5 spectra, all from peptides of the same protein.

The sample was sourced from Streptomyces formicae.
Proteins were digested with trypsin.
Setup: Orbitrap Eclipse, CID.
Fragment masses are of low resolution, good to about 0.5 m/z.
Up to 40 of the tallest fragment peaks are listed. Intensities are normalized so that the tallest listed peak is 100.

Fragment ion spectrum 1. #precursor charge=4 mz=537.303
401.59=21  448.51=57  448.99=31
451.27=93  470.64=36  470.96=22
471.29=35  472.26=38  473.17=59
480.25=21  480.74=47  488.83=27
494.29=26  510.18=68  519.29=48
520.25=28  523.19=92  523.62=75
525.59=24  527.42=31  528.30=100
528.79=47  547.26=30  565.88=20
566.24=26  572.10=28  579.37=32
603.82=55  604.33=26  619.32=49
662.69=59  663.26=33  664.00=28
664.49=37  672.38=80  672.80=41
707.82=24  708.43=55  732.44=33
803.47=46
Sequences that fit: {"[TMTpro]-NAELAHLFTHEQK[TMTpro]": "99%"}
Interpreted peaks: 451.27: y(1), 579.37: y(2), 708.43: y(3), 547.26: y(6)^2+, 603.82: y(7)^2+, 672.38: y(8)^2+, 707.82: y(9)^2+, 619.32: b(3), 732.44: b(4), 803.47: b(5), 470.96: b(6)^2+, 527.42: b(7)^2+, 566.24: b(12)^3+

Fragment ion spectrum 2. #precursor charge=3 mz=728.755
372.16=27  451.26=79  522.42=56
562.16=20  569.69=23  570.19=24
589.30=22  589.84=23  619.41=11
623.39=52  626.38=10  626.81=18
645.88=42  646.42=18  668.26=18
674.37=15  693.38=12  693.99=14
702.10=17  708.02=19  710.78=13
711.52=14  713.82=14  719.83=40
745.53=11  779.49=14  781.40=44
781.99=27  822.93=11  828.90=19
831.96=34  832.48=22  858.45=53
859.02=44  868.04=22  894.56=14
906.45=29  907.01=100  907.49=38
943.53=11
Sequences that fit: {"[TMTpro]-TNVPNIYAIGDVTAK[TMTpro]": "99%"}
Interpreted peaks: 451.26: y(1), 522.42: y(2), 623.39: y(3), 894.56: y(6), 619.41: b(3), 943.53: b(6), 589.30: b(8)^2+, 645.88: b(9)^2+, 674.37: b(10)^2+, 781.40: b(12)^2+, 831.96: b(13)^2+, 858.45: b(14)-H2O^2+

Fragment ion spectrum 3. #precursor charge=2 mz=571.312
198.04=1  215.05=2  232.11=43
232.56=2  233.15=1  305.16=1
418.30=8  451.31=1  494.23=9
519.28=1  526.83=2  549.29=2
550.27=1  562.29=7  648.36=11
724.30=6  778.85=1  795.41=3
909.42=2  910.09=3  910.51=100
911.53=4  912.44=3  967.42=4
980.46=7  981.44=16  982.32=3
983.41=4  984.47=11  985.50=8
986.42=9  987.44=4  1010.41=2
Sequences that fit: {"[TMTpro]-ITEFDGR": "99%"}
Interpreted peaks: 232.11: y(2), 494.23: y(4), 724.30: y(6), 418.30: b(1), 519.28: b(2), 648.36: b(3), 795.41: b(4), 910.51: b(5), 967.42: b(6), 215.05: y(2)-NH3, 562.29: parent-H2O^2+, 911.53: b(5) 13C

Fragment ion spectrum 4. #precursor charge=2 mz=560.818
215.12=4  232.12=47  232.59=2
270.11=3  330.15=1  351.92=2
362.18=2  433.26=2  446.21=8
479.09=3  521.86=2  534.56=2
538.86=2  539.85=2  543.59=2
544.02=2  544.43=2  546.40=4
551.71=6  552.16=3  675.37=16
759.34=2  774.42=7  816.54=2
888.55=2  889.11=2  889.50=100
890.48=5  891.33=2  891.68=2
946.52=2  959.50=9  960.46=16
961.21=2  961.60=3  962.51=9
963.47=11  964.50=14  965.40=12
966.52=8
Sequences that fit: {"[TMTpro]-GAIEVDGR": "99%"}
Interpreted peaks: 232.12: y(2), 446.21: y(4), 759.34: y(7), 362.18: b(1), 433.26: b(2), 546.40: b(3), 675.37: b(4), 774.42: b(5), 889.50: b(6), 946.52: b(7), 215.12: y(2)-NH3, 330.15: y(3)-NH3, 551.71: parent-H2O^2+, 890.48: b(6) 13C

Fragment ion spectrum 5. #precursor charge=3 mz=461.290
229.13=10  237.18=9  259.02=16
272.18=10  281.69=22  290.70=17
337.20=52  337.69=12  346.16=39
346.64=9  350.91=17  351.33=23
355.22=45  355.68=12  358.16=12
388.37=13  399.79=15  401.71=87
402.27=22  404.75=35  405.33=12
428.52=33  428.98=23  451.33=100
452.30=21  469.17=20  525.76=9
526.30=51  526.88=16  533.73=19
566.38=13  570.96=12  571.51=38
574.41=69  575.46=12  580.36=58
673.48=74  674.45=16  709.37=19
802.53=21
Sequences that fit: {"[TMTpro]-VAVVEEK[TMTpro]": "99%"}
Interpreted peaks: 451.33: y(1), 580.36: y(2), 290.70: y(2)^2+, 709.37: y(3), 355.22: y(3)^2+, 404.75: y(4)^2+, 574.41: b(3), 673.48: b(4), 337.20: b(4)^2+, 802.53: b(5), 401.71: b(5)^2+, 452.30: y(1) 13C, 575.46: b(3) 13C, 674.45: b(4) 13C

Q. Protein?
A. Dihydrolipoyl dehydrogenase (KY5_0322, A0A291Q0T0).

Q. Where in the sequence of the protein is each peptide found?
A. VAVVEEK (30-36), NAELAHLFTHEQK (56-68), ITEFDGR (109-115), GAIEVDGR (293-300), TNVPNIYAIGDVTAK (303-317).

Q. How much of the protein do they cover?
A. Sequence coverage is 11% (50 of 467 residues).